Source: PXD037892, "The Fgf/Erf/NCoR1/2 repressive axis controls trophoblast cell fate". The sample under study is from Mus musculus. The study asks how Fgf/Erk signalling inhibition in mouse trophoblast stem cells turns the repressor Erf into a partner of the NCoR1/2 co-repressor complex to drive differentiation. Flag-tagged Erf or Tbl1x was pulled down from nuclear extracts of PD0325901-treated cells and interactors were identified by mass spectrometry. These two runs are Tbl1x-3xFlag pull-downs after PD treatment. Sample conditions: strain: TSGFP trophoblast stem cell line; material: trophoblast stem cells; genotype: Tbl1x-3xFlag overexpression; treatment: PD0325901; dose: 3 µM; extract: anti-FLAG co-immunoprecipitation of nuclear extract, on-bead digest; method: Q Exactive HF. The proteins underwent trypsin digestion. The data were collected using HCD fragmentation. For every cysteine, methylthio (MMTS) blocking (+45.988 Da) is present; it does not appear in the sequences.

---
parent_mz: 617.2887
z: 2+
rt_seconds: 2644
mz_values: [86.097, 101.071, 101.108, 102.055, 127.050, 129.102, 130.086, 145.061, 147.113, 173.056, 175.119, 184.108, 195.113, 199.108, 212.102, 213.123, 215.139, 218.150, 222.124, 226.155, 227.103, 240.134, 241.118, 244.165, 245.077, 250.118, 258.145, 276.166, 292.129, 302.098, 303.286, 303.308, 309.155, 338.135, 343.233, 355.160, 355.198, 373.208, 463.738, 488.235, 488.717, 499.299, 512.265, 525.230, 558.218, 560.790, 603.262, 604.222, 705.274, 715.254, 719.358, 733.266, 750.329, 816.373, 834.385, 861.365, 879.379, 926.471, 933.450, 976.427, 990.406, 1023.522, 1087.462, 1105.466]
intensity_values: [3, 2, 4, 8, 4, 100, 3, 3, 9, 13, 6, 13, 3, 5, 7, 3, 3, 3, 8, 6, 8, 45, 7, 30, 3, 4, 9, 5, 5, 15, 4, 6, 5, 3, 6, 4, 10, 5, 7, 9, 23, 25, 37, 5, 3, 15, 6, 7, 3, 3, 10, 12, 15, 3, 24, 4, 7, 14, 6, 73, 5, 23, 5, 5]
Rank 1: KEPEFDDEPK (90%)
Molecular formula: C54H80N12O21; Intensity explained: 56%; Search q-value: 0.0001; Organism: Mus musculus; Neutral mass: 1232.563 Da
Interpreted peaks: 147.113 [y1], 244.165 [y2], 373.208 [y3], 488.235 [y4], 603.262 [y5], 750.329 [y6], 879.379 [y7], 976.427 [y8], 488.717 [y8++], 1105.466 [y9], 258.145 [b2], 355.198 [b3], 861.365 [b7], 990.406 [b8], 1087.462 [b9], 129.102 [y1-H2O], 130.086 [y1-NH3], 226.155 [y2-H2O], 240.134 [b2-H2O], 241.118 [b2-NH3], 101.108 [a1], 604.222 [internal PEFDD], 733.266 [internal PEFDDE], 102.055 [imm(E)]